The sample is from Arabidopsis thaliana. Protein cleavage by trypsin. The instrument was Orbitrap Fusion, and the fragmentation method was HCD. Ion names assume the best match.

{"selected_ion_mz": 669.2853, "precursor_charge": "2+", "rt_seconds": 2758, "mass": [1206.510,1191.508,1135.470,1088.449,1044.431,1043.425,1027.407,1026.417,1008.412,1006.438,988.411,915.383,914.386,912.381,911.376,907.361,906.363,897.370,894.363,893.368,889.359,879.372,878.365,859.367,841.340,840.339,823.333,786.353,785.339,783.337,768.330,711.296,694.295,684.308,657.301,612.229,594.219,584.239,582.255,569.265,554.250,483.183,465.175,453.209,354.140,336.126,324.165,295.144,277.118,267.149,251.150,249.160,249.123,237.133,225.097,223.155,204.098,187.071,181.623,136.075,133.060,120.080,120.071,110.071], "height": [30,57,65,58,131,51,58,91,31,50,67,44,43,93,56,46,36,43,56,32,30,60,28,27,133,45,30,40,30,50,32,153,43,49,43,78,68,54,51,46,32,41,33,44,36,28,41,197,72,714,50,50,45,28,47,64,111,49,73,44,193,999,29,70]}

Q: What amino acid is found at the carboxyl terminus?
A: N = asparagine.

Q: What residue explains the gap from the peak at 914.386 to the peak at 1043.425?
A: The match is glutamate (E): gap 129.039, residue mass 129.043.

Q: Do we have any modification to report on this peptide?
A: No, none.

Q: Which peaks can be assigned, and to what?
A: 133.060 = y1 +N; 204.098 = y2 +A; 569.265 = y5 +HVE; 785.339 = y7 +ES; 914.386 = y8 +E; 1043.425 = y9 +E; 295.144 = b2 +FF; 906.363 = b7; 187.071 = y2-NH3; 897.370 = y8-NH3; 267.149 = a2; 878.365 = a7; 225.097 = internal SH; 237.133 = internal HV; 249.123 = internal FE-CO; 277.118 = internal FE; 324.165 = internal SHV; 354.140 = internal ESH; 453.209 = internal ESHV; 483.183 = internal EESH; 110.071 = immonium H; 120.080 = immonium F; 915.383 = y8 M+1

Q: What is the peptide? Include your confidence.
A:
1. FFEEESHVEAN, probability 0.99

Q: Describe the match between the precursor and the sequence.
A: By calculation the m/z is 669.2859, which means an error of -0.8 ppm.

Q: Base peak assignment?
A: Peak at m/z 120.080, assigned immonium F: the immonium ion of phenylalanine.

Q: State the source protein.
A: Trans-cinnamate 4-monooxygenase (CYP73A5, P92994), residues 421 to 431 (other genes whose proteins hold it: 3).

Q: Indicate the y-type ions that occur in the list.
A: y1, y2, y5, y7, y8 and y9.